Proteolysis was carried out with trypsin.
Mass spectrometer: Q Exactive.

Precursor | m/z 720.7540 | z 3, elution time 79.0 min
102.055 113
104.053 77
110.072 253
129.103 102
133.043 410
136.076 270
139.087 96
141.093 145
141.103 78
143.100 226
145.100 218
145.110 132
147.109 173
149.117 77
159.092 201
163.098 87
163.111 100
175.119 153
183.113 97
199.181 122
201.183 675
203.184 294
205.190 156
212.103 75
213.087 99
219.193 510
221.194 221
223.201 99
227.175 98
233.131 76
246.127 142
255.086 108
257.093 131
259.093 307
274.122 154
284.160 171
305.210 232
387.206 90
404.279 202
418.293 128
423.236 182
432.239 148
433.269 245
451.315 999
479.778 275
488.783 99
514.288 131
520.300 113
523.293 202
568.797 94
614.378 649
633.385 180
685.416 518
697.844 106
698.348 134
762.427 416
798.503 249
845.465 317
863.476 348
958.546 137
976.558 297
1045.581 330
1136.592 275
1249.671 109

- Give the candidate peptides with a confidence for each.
  (itraq8)-QSLETIC(cam)LLLAYK(itraq8) (almost certain, 99%)

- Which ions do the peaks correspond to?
  102.055: Imm-E, 133.043: Imm-C(cam), 136.076: Imm-Y, 305.210: cleaved tag, 387.206: internal-IC(cam)L, 433.269: b1, 451.315: y1, 520.300: b2, 614.378: y2, 633.385: b3, 685.416: y3, 762.427: b4, 798.503: y4, 845.465: b5-18, 863.476: b5, 958.546: b6-18, 976.558: b6, 1136.592: b7, 1249.671: b8